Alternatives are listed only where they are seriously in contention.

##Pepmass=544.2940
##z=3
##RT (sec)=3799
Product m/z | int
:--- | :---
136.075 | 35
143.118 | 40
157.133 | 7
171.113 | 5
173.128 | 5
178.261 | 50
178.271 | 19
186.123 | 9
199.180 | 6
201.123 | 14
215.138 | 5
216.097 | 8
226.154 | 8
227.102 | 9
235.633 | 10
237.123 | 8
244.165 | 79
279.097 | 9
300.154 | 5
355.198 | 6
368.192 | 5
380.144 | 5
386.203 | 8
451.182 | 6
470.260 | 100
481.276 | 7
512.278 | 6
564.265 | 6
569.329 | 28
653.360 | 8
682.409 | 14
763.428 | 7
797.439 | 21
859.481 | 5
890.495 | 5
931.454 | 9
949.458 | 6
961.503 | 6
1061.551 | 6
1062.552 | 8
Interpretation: GINTLATYDLVPEPK (very high, 99%)
Modified residues: none | Formula: C74H119N17O24 | Theoretical neutral mass: 1629.8614 Da | Mass error: -0.7 ppm | Bonds covered: 8 of 14 | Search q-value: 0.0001 | Neutral mass: 1629.860 Da
Identified fragments: 136.08 (Imm-Y), 143.12 (a2), 171.11 (b2), 215.14 (internal TL), 216.10 (internal NT), 226.15 (y2-18), 227.10 (internal PE), 235.63 (y4^2), 244.17 (y2), 279.10 (internal YD), 355.20 (y3-18), 368.19 (b4-18), 380.14 (internal TYD), 386.20 (b4), 451.18 (internal ATYD), 470.26 (y4), 481.28 (b5-18), 569.33 (y5), 653.36 (b7-18), 682.41 (y6), 797.44 (y7), 931.45 (b9-18), 949.46 (b9), 1061.55 (y9), 1062.55 (b10)

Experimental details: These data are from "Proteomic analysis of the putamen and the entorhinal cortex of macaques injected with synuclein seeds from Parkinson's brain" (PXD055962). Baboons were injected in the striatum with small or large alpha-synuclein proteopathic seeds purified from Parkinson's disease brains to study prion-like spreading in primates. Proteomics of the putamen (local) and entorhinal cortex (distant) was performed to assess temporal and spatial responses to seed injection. Cleavage enzyme: trypsin. MS/MS on Orbitrap Fusion Lumos, fragmentation by HCD.